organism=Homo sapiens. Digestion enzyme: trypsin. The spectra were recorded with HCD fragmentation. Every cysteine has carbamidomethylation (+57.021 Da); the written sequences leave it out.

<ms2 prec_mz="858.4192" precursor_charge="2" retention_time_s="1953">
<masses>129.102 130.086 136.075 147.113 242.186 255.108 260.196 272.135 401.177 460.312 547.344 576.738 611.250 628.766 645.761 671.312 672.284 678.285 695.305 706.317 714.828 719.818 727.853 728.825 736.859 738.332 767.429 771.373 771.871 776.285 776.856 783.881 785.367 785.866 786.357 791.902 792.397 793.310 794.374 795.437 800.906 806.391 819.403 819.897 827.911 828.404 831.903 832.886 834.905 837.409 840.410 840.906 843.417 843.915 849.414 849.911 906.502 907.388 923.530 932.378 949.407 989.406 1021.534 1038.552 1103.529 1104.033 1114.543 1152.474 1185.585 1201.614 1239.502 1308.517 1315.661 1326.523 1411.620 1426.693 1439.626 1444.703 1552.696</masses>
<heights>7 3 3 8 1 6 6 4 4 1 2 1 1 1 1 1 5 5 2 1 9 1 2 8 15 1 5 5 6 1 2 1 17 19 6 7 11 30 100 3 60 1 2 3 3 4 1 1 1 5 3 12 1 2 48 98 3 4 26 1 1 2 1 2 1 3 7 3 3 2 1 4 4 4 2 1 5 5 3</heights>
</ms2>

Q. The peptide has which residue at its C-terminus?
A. K, that is, lysine.

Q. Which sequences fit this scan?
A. DRENYDRGYSSLLK, probability 99%

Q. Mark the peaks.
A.
- 849.911: precursor-NH3(2+)
- 800.906: y13(2+)
- 849.414: precursor-H2O(2+)
- 793.310: b6
- 923.530: y8
- 785.866: b13(2+) isotope
- 785.367: b13(2+)
- 792.397: y13-NH3(2+)
- 728.825: b12(2+)
- 147.113: y1
- 791.902: y13-H2O(2+)
- 129.102: y1-H2O
- 260.196: y2
- 255.108: b2-NH3
- 1439.626: b12-NH3
- 678.285: b5
- 672.284: b11(2+)
- 767.429: y7
- 1444.703: y12
- 1326.523: b11-NH3
- 1315.661: y11
- 401.177: b3
- 272.135: b2
- 136.075: imm. Y
- 130.086: y1-NH3
- 1552.696: b13-NH3
- 906.502: y8-NH3
- 1152.474: b9-NH3
- 989.406: b8-NH3
- 1201.614: y10
- 776.856: b13-NH3(2+)
- 547.344: y5
- 1038.552: y9
- 949.407: b7
- 1426.693: y12-H2O
- 932.378: b7-NH3
- 1239.502: b10-NH3
- 460.312: y4
- 628.766: b10(2+)
- 1021.534: y9-NH3
- 576.738: b9-NH3(2+)
- 719.818: b12-H2O(2+)
- 242.186: y2-H2O
- 776.285: b6-NH3

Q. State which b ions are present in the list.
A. b2, b3, b5, b6, b7, b10, b11, b12 and b13.

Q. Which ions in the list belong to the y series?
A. y1, y2, y4, y5, y7, y8, y9, y10, y11, y12 and y13.

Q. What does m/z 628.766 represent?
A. The ion b10(2+) accounts for m/z 628.766: the first 10 residues (DRENYDRGYS), charge 2+.

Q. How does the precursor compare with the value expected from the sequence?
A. Against the calculated m/z of 858.4210, the error is -2.1 ppm.